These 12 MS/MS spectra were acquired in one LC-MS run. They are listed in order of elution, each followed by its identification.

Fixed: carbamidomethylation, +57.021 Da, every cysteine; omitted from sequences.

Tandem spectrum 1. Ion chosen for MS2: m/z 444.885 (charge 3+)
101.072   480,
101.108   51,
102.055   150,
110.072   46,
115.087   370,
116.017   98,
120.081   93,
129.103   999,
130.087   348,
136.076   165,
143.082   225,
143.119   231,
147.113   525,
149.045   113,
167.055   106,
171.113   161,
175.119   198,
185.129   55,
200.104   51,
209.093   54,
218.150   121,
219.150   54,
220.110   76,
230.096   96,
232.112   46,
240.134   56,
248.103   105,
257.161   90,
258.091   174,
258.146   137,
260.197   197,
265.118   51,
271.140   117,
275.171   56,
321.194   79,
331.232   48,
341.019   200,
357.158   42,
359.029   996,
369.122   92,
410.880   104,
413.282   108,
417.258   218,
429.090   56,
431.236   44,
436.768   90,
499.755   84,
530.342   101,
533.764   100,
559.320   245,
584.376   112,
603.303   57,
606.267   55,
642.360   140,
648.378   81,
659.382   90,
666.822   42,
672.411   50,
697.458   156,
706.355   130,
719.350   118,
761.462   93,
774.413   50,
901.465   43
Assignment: AAQPCVM[Oxidation]GNIQK
Estimated confidence: 99%
Bond coverage: 6 of 11
Source protein: Sperm-associated antigen 1 (SPAG1, Q07617)
Species: Homo sapiens
Peak assignments:
101.072   480 <Imm-Q>,
101.108   51 <Imm-K>,
102.055   150 <n/a>,
110.072   46 <n/a>,
115.087   370 <a2>,
116.017   98 <n/a>,
120.081   93 <n/a>,
129.103   999 <y1-H2O>,
130.087   348 <y1-NH3>,
136.076   165 <n/a>,
143.082   225 <b2>,
143.119   231 <n/a>,
147.113   525 <y1>,
149.045   113 <n/a>,
167.055   106 <n/a>,
171.113   161 <n/a>,
175.119   198 <n/a>,
185.129   55 <n/a>,
200.104   51 <n/a>,
209.093   54 <n/a>,
218.150   121 <n/a>,
219.150   54 <n/a>,
220.110   76 <n/a>,
230.096   96 <n/a>,
232.112   46 <n/a>,
240.134   56 <n/a>,
248.103   105 <n/a>,
257.161   90 <y2-H2O>,
258.091   174 <n/a>,
258.146   137 <y2-NH3>,
260.197   197 <n/a>,
265.118   51 <n/a>,
271.140   117 <b3>,
275.171   56 <y2>,
321.194   79 <n/a>,
331.232   48 <n/a>,
341.019   200 <n/a>,
357.158   42 <internal-PCV>,
359.029   996 <n/a>,
369.122   92 <n/a>,
410.880   104 <n/a>,
413.282   108 <n/a>,
417.258   218 <n/a>,
429.090   56 <n/a>,
431.236   44 <n/a>,
436.768   90 <n/a>,
499.755   84 <n/a>,
530.342   101 <n/a>,
533.764   100 <n/a>,
559.320   245 <y5>,
584.376   112 <n/a>,
603.303   57 <n/a>,
606.267   55 <n/a>,
642.360   140 <y6-CH4SO>,
648.378   81 <n/a>,
659.382   90 <n/a>,
666.822   42 <prec^2>,
672.411   50 <n/a>,
697.458   156 <n/a>,
706.355   130 <y6>,
719.350   118 <n/a>,
761.462   93 <n/a>,
774.413   50 <n/a>,
901.465   43 <n/a>
Probable second peptide in the scan: KLM[Oxidation]VALAK (2+, m/z 445.28): y2 218.150, y3 331.232, y6 648.378, b6 672.411, y7 761.462

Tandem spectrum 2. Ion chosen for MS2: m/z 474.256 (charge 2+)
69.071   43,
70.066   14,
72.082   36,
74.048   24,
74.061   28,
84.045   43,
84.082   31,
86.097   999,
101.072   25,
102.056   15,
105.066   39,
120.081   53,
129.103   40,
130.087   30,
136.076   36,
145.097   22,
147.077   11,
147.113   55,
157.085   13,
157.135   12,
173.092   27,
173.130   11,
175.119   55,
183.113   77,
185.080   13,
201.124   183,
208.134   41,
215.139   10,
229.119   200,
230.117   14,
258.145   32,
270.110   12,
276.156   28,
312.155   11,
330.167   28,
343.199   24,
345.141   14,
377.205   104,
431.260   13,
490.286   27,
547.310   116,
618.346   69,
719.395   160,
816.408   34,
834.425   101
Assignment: IDTAGLTEK
Estimated confidence: 99%
Bond coverage: 8 of 8
Source protein: Sperm-associated antigen 1 (SPAG1, Q07617)
Species: Homo sapiens
Peak assignments:
69.071   43 <n/a>,
70.066   14 <n/a>,
72.082   36 <n/a>,
74.048   24 <n/a>,
74.061   28 <Imm-T>,
84.045   43 <Imm-E-H2O>,
84.082   31 <Imm-K-NH3>,
86.097   999 <Imm-L/I>,
101.072   25 <n/a>,
102.056   15 <Imm-E>,
105.066   39 <n/a>,
120.081   53 <n/a>,
129.103   40 <y1-H2O>,
130.087   30 <y1-NH3>,
136.076   36 <n/a>,
145.097   22 <internal-TA-CO>,
147.077   11 <n/a>,
147.113   55 <y1>,
157.085   13 <n/a>,
157.135   12 <n/a>,
173.092   27 <internal-TA>,
173.130   11 <n/a>,
175.119   55 <n/a>,
183.113   77 <n/a>,
185.080   13 <n/a>,
201.124   183 <a2>,
208.134   41 <n/a>,
215.139   10 <internal-LT>,
229.119   200 <b2>,
230.117   14 <internal-TAG>,
258.145   32 <y2-H2O>,
270.110   12 <n/a>,
276.156   28 <y2>,
312.155   11 <b3-H2O>,
330.167   28 <b3>,
343.199   24 <internal-TAGL>,
345.141   14 <internal-DTAG>,
377.205   104 <y3>,
431.260   13 <n/a>,
490.286   27 <y4>,
547.310   116 <y5>,
618.346   69 <y6>,
719.395   160 <y7>,
816.408   34 <y8-H2O>,
834.425   101 <y8>

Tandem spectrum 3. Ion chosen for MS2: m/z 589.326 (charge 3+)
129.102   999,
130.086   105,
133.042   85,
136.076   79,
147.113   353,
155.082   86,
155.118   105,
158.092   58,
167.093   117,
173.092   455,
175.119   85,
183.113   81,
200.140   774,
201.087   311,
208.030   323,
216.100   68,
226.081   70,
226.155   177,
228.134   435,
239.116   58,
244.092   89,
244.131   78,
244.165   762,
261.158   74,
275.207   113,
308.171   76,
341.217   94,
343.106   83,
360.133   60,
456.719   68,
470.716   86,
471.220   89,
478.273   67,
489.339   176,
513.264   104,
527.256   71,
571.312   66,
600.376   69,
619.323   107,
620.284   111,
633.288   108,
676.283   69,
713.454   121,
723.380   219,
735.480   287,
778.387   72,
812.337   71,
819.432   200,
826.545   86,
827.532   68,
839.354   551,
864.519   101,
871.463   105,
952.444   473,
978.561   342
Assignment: KDKEACAHLLAITAPK
Estimated confidence: 99%
Bond coverage: 8 of 15
Source protein: Sperm-associated antigen 1 (SPAG1, Q07617)
Species: Homo sapiens
Peak assignments:
129.102   999 <y1-H2O>,
130.086   105 <y1-NH3>,
133.042   85 <Imm-C(cam)>,
136.076   79 <n/a>,
147.113   353 <y1>,
155.082   86 <n/a>,
155.118   105 <n/a>,
158.092   58 <n/a>,
167.093   117 <n/a>,
173.092   455 <n/a>,
175.119   85 <n/a>,
183.113   81 <n/a>,
200.140   774 <n/a>,
201.087   311 <n/a>,
208.030   323 <n/a>,
216.100   68 <n/a>,
226.081   70 <n/a>,
226.155   177 <y2-H2O>,
228.134   435 <n/a>,
239.116   58 <n/a>,
244.092   89 <n/a>,
244.131   78 <b2>,
244.165   762 <y2>,
261.158   74 <n/a>,
275.207   113 <n/a>,
308.171   76 <n/a>,
341.217   94 <n/a>,
343.106   83 <n/a>,
360.133   60 <n/a>,
456.719   68 <n/a>,
470.716   86 <b8^2>,
471.220   89 <b8^2 isotope>,
478.273   67 <n/a>,
489.339   176 <n/a>,
513.264   104 <n/a>,
527.256   71 <b9^2>,
571.312   66 <n/a>,
600.376   69 <y6>,
619.323   107 <b11^2>,
620.284   111 <n/a>,
633.288   108 <n/a>,
676.283   69 <n/a>,
713.454   121 <y7>,
723.380   219 <n/a>,
735.480   287 <n/a>,
778.387   72 <n/a>,
812.337   71 <n/a>,
819.432   200 <y15^2>,
826.545   86 <y8>,
827.532   68 <n/a>,
839.354   551 <n/a>,
864.519   101 <n/a>,
871.463   105 <n/a>,
952.444   473 <n/a>,
978.561   342 <n/a>

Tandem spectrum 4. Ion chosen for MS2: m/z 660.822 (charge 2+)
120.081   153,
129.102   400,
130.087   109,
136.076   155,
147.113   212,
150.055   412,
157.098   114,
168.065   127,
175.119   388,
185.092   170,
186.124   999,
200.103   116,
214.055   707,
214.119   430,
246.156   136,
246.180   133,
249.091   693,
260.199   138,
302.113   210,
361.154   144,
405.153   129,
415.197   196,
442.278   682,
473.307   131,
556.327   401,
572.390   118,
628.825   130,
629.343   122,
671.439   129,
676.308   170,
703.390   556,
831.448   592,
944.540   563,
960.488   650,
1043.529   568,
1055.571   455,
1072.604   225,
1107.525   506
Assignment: NVM[Oxidation]EQFNPGLR
Estimated confidence: 99%
Bond coverage: 6 of 10
Source protein: BAR/IMD domain-containing adapter protein 2-like 1 (BAIAP2L1, Q9UHR4)
Species: Homo sapiens
Peak assignments:
120.081   153 <Imm-F>,
129.102   400 <n/a>,
130.087   109 <n/a>,
136.076   155 <n/a>,
147.113   212 <n/a>,
150.055   412 <n/a>,
157.098   114 <n/a>,
168.065   127 <n/a>,
175.119   388 <y1>,
185.092   170 <n/a>,
186.124   999 <a2>,
200.103   116 <n/a>,
214.055   707 <n/a>,
214.119   430 <b2>,
246.156   136 <n/a>,
246.180   133 <n/a>,
249.091   693 <n/a>,
260.199   138 <n/a>,
302.113   210 <n/a>,
361.154   144 <b3>,
405.153   129 <n/a>,
415.197   196 <n/a>,
442.278   682 <y4>,
473.307   131 <n/a>,
556.327   401 <n/a>,
572.390   118 <n/a>,
628.825   130 <prec-CH4SO^2>,
629.343   122 <n/a>,
671.439   129 <n/a>,
676.308   170 <n/a>,
703.390   556 <y6>,
831.448   592 <y7>,
944.540   563 <n/a>,
960.488   650 <y8>,
1043.529   568 <y9-CH4SO>,
1055.571   455 <n/a>,
1072.604   225 <n/a>,
1107.525   506 <y9>

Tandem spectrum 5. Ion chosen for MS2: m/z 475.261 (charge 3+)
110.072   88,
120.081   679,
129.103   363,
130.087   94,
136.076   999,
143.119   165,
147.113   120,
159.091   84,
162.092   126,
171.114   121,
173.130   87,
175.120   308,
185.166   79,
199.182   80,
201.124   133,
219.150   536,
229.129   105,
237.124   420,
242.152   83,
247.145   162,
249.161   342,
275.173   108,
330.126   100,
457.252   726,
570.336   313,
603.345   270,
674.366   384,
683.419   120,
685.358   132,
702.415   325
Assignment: GIAADGANALLPANR
Estimated confidence: 90%
Bond coverage: 6 of 14
Source protein: RNA polymerase II-associated protein 3 (RPAP3, Q9H6T3)
Species: Homo sapiens
Peak assignments:
110.072   88 <n/a>,
120.081   679 <n/a>,
129.103   363 <n/a>,
130.087   94 <n/a>,
136.076   999 <n/a>,
143.119   165 <a2>,
147.113   120 <n/a>,
159.091   84 <n/a>,
162.092   126 <n/a>,
171.114   121 <b2>,
173.130   87 <n/a>,
175.120   308 <y1>,
185.166   79 <n/a>,
199.182   80 <n/a>,
201.124   133 <n/a>,
219.150   536 <n/a>,
229.129   105 <y4^2>,
237.124   420 <n/a>,
242.152   83 <b3>,
247.145   162 <n/a>,
249.161   342 <n/a>,
275.173   108 <n/a>,
330.126   100 <n/a>,
457.252   726 <y4>,
570.336   313 <y5>,
603.345   270 <n/a>,
674.366   384 <n/a>,
683.419   120 <y6>,
685.358   132 <n/a>,
702.415   325 <n/a>

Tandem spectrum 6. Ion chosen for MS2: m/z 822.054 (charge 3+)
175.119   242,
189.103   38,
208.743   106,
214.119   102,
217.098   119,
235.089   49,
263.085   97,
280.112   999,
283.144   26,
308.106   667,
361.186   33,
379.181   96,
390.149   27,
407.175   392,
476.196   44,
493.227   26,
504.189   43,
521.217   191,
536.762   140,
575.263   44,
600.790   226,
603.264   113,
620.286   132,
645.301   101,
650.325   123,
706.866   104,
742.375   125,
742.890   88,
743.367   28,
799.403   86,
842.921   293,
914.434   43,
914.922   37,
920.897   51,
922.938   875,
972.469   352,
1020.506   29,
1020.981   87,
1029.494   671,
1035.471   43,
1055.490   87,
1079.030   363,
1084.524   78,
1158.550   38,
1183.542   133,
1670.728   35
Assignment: CFVNVCSNALVGAPSSRPGSGGDR
Estimated confidence: 99%
Bond coverage: 12 of 23
Source protein: Protein kintoun (DNAAF2, Q9NVR5)
Species: Homo sapiens
Peak assignments:
175.119   242 <y1>,
189.103   38 <n/a>,
208.743   106 <n/a>,
214.119   102 <internal-VN>,
217.098   119 <n/a>,
235.089   49 <n/a>,
263.085   97 <n/a>,
280.112   999 <a2>,
283.144   26 <n/a>,
308.106   667 <b2>,
361.186   33 <internal-FVN>,
379.181   96 <a3>,
390.149   27 <n/a>,
407.175   392 <b3>,
476.196   44 <n/a>,
493.227   26 <a4>,
504.189   43 <b4-NH3>,
521.217   191 <b4>,
536.762   140 <y11^2>,
575.263   44 <n/a>,
600.790   226 <y13^2>,
603.264   113 <b5-NH3>,
620.286   132 <b5>,
645.301   101 <y7>,
650.325   123 <y14^2>,
706.866   104 <y15^2>,
742.375   125 <n/a>,
742.890   88 <n/a>,
743.367   28 <n/a>,
799.403   86 <y17^2>,
842.921   293 <y18^2>,
914.434   43 <n/a>,
914.922   37 <n/a>,
920.897   51 <n/a>,
922.938   875 <y19^2>,
972.469   352 <y20^2>,
1020.506   29 <n/a>,
1020.981   87 <y21-NH3^2>,
1029.494   671 <y21^2>,
1035.471   43 <n/a>,
1055.490   87 <y11-NH3>,
1079.030   363 <y22^2>,
1084.524   78 <n/a>,
1158.550   38 <n/a>,
1183.542   133 <y13-NH3>,
1670.728   35 <n/a>

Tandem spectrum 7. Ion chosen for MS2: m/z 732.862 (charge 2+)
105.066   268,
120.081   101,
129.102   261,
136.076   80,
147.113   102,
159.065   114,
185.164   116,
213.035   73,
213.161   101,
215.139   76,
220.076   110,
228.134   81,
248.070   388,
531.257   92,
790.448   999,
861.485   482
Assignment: SCENLAPFNTALK
Estimated confidence: 90%
Bond coverage: 4 of 12
Source protein: Aminoacyl tRNA synthase complex-interacting multifunctional protein 2 (AIMP2, Q13155)
Species: Homo sapiens
Peak assignments:
105.066   268 <n/a>,
120.081   101 <Imm-F>,
129.102   261 <y1-H2O>,
136.076   80 <n/a>,
147.113   102 <y1>,
159.065   114 <n/a>,
185.164   116 <n/a>,
213.035   73 <n/a>,
213.161   101 <n/a>,
215.139   76 <n/a>,
220.076   110 <a2>,
228.134   81 <internal-NL>,
248.070   388 <b2>,
531.257   92 <internal-PFNTA>,
790.448   999 <y7>,
861.485   482 <y8>

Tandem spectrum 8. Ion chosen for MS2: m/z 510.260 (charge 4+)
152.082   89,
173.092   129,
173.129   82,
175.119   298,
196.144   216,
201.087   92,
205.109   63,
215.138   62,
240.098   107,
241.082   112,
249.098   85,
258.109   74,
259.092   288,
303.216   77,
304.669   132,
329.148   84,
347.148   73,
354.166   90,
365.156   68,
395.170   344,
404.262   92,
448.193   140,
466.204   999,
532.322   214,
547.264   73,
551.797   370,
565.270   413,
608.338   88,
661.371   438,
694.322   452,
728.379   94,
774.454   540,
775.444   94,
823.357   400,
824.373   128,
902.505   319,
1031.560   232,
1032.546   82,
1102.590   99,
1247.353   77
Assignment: THCVVPELIIGNGYYFR
Estimated confidence: 90%
Bond coverage: 4 of 16
Source protein: Myosin-binding protein C, cardiac-type (MYBPC3, Q14896)
Species: Homo sapiens
Peak assignments:
152.082   89 <n/a>,
173.092   129 <n/a>,
173.129   82 <n/a>,
175.119   298 <y1>,
196.144   216 <n/a>,
201.087   92 <n/a>,
205.109   63 <n/a>,
215.138   62 <n/a>,
240.098   107 <n/a>,
241.082   112 <n/a>,
249.098   85 <n/a>,
258.109   74 <n/a>,
259.092   288 <n/a>,
303.216   77 <n/a>,
304.669   132 <n/a>,
329.148   84 <n/a>,
347.148   73 <n/a>,
354.166   90 <n/a>,
365.156   68 <n/a>,
395.170   344 <n/a>,
404.262   92 <n/a>,
448.193   140 <n/a>,
466.204   999 <n/a>,
532.322   214 <n/a>,
547.264   73 <n/a>,
551.797   370 <y9^2>,
565.270   413 <n/a>,
608.338   88 <y10^2>,
661.371   438 <n/a>,
694.322   452 <b6>,
728.379   94 <n/a>,
774.454   540 <n/a>,
775.444   94 <n/a>,
823.357   400 <n/a>,
824.373   128 <n/a>,
902.505   319 <n/a>,
1031.560   232 <b9-H2O>,
1032.546   82 <n/a>,
1102.590   99 <y9>,
1247.353   77 <n/a>

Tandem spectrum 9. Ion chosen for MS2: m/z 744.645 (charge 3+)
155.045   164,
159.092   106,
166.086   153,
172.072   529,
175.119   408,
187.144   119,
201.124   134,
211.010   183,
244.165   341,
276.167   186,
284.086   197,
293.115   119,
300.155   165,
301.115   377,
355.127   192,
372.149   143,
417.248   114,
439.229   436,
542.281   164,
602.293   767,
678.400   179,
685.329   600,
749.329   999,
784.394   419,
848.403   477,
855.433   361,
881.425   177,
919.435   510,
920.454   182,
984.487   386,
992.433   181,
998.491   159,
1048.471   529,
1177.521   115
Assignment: GNEAFNSGDYEEAVM[Oxidation]YYTR
Estimated confidence: 99%
Bond coverage: 12 of 18
Source protein: Sperm-associated antigen 1 (SPAG1, Q07617)
Species: Homo sapiens
Peak assignments:
155.045   164 <b2-NH3>,
159.092   106 <n/a>,
166.086   153 <n/a>,
172.072   529 <b2>,
175.119   408 <y1>,
187.144   119 <n/a>,
201.124   134 <n/a>,
211.010   183 <n/a>,
244.165   341 <n/a>,
276.167   186 <y2>,
284.086   197 <b3-NH3>,
293.115   119 <internal-YE>,
300.155   165 <internal-EAV>,
301.115   377 <b3>,
355.127   192 <b4-NH3>,
372.149   143 <b4>,
417.248   114 <n/a>,
439.229   436 <y3>,
542.281   164 <n/a>,
602.293   767 <y4>,
678.400   179 <n/a>,
685.329   600 <y5-CH4SO>,
749.329   999 <y5>,
784.394   419 <n/a>,
848.403   477 <y6>,
855.433   361 <y7-CH4SO>,
881.425   177 <n/a>,
919.435   510 <y7>,
920.454   182 <n/a>,
984.487   386 <n/a>,
992.433   181 <n/a>,
998.491   159 <n/a>,
1048.471   529 <y8>,
1177.521   115 <y9>

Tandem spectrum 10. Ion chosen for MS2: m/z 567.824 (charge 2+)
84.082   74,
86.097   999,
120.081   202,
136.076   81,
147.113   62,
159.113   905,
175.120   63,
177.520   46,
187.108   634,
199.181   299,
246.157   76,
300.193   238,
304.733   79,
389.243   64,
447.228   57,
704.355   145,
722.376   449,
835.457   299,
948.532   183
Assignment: SVLIGEFLEK
Estimated confidence: 99%
Bond coverage: 5 of 9
Source protein: mRNA cap guanine-N(7) methyltransferase (RNMT, O43148)
Species: Homo sapiens
Peak assignments:
84.082   74 <Imm-K-NH3>,
86.097   999 <Imm-L/I>,
120.081   202 <Imm-F>,
136.076   81 <n/a>,
147.113   62 <y1>,
159.113   905 <a2>,
175.120   63 <n/a>,
177.520   46 <n/a>,
187.108   634 <b2>,
199.181   299 <n/a>,
246.157   76 <n/a>,
300.193   238 <b3>,
304.733   79 <n/a>,
389.243   64 <y3>,
447.228   57 <internal-IGEF>,
704.355   145 <n/a>,
722.376   449 <y6>,
835.457   299 <y7>,
948.532   183 <n/a>

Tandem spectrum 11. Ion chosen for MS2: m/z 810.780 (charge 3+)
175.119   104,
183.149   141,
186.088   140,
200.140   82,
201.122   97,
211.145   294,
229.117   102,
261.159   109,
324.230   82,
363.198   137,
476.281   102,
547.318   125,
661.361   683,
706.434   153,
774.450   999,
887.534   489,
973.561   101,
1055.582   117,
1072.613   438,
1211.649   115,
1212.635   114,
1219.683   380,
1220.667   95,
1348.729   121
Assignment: LPIAKPNNAYEFGQIINALSTR
Estimated confidence: 99%
Bond coverage: 12 of 21
Source protein: Sperm-associated antigen 1 (SPAG1, Q07617)
Species: Homo sapiens
Peak assignments:
175.119   104 <y1>,
183.149   141 <a2>,
186.088   140 <internal-NA>,
200.140   82 <internal-AK>,
201.122   97 <internal-LS>,
211.145   294 <b2>,
229.117   102 <n/a>,
261.159   109 <n/a>,
324.230   82 <b3>,
363.198   137 <y3>,
476.281   102 <y4>,
547.318   125 <y5>,
661.361   683 <y6>,
706.434   153 <n/a>,
774.450   999 <y7>,
887.534   489 <y8>,
973.561   101 <n/a>,
1055.582   117 <y10-NH3>,
1072.613   438 <y10>,
1211.649   115 <b11>,
1212.635   114 <n/a>,
1219.683   380 <y11>,
1220.667   95 <n/a>,
1348.729   121 <y12>

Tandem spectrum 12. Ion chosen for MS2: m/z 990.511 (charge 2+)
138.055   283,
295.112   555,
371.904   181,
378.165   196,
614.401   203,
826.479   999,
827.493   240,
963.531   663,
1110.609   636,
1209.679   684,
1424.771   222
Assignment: YMVYDVVFHPDALALAR
Estimated confidence: 90%
Bond coverage: 5 of 16
Source protein: Protein kintoun (DNAAF2, Q9NVR5)
Species: Homo sapiens
Peak assignments:
138.055   283 <n/a>,
295.112   555 <b2>,
371.904   181 <n/a>,
378.165   196 <internal-VYD>,
614.401   203 <y6>,
826.479   999 <y8>,
827.493   240 <n/a>,
963.531   663 <n/a>,
1110.609   636 <y10>,
1209.679   684 <y11>,
1424.771   222 <n/a>

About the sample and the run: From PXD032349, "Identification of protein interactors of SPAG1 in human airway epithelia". organism=Homo sapiens. Proteins were cut into peptides with trypsin. The mass spectrometer used was Q Exactive HF, with HCD as the fragmentation method.